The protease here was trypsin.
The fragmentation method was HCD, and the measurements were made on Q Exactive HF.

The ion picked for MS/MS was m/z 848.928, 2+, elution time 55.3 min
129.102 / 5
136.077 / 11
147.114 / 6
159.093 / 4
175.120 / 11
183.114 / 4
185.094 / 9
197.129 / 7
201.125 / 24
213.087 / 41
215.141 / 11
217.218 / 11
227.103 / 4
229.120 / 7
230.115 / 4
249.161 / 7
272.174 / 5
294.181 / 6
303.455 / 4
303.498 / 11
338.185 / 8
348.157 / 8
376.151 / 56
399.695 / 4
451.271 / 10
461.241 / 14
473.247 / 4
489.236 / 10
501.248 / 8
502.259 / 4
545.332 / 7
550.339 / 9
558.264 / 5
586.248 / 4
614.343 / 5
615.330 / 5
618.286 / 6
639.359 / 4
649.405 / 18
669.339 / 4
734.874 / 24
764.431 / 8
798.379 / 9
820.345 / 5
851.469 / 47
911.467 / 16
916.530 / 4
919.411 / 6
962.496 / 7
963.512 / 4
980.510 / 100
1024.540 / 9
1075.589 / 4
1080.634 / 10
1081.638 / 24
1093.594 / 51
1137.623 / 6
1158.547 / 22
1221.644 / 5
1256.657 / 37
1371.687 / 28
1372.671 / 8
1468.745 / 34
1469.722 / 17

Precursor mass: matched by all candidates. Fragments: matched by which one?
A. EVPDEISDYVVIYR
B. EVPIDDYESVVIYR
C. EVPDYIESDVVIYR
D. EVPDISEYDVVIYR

Option: C; peptide: EVPDYIESDVVIYR. How many b and y ions match? 10 for A, 9 for B, 14 for C and 11 for D.

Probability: 0.99
Annotated peaks: 175.120: y(1)+, 338.185: y(2)+, 451.271: y(3)+, 550.339: y(4)+, 649.405: y(5)+, 764.431: y(6)+, 851.469: y(7)+, 980.510: y(8)+, 1093.594: y(9)+, 1256.657: y(10)+, 1371.687: y(11)+, 1468.745: y(12)+, 734.874: y(12)++, 229.120: b(2)+, 962.496: y(8)-H2O+, 1075.589: y(9)-H2O+, 586.248: b(5)-H2O+, 201.125: a(2)+, 185.094: int(PD-CO), 197.129: int(VP), 213.087: int(PD), 376.151: int(PDY), 489.236: int(PDYI), 136.077: immonium Y